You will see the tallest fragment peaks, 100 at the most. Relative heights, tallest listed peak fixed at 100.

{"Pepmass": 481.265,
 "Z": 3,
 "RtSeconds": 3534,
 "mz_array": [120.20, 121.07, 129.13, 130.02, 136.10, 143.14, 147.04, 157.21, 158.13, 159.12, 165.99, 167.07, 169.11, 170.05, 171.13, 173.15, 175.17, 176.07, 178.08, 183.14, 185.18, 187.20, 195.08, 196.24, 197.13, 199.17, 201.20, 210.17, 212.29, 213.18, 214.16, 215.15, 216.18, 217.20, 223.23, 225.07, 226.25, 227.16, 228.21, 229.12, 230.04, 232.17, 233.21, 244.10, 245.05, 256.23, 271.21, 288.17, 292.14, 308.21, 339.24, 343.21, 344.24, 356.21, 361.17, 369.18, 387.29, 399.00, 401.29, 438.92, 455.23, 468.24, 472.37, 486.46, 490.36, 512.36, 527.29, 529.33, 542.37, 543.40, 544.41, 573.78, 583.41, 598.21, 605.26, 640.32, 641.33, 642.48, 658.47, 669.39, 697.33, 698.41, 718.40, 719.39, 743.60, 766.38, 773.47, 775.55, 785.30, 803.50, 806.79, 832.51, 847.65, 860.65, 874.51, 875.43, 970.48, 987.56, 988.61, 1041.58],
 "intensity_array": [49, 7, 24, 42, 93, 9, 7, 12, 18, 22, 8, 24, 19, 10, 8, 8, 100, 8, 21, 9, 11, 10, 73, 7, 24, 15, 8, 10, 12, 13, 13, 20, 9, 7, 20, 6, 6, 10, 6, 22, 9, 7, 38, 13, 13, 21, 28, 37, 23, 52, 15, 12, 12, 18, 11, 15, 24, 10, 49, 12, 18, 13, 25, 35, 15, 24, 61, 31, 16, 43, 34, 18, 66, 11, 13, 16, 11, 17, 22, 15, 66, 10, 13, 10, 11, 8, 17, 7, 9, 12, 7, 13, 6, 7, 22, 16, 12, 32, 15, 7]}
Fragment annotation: imm(F) (120.20), y1-NH3 (158.13), y1 (175.17), y3++ (201.20), a2 (233.21), y2-NH3 (271.21), y2 (288.17), y6++ (387.29), y3 (401.29), b4 (455.23), y4-NH3 or b9-H2O++ (512.36), y4 (529.33), y5 (658.47), b6 (669.39), b7-H2O (766.38), y6 (773.47), y7 (874.51), y7 iso1 (875.43), y8 (987.56), y8 iso1 (988.61), b9 (1041.58)
Peptide candidates:
1. FLGHLTDEQLLR (confidence 99%)
Modified residues: none
Formula: C65H104N18O19
Theoretical neutral mass: 1440.7725 Da
Intensity explained: 29%
Bond coverage: 8 of 11
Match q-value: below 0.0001
Order not shown by the fragments: F1-H4

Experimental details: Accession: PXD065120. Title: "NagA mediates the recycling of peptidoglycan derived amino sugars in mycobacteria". The sample comes from Mycolicibacterium smegmatis. The sample: material: whole cells; medium: Middlebrook 7H9; time: mid-exponential phase (OD600 0.8); genotype: wild type. enzyme=trypsin. Spectrometer: Orbitrap Fusion. Fragment masses are of low resolution, good to about 0.5 m/z.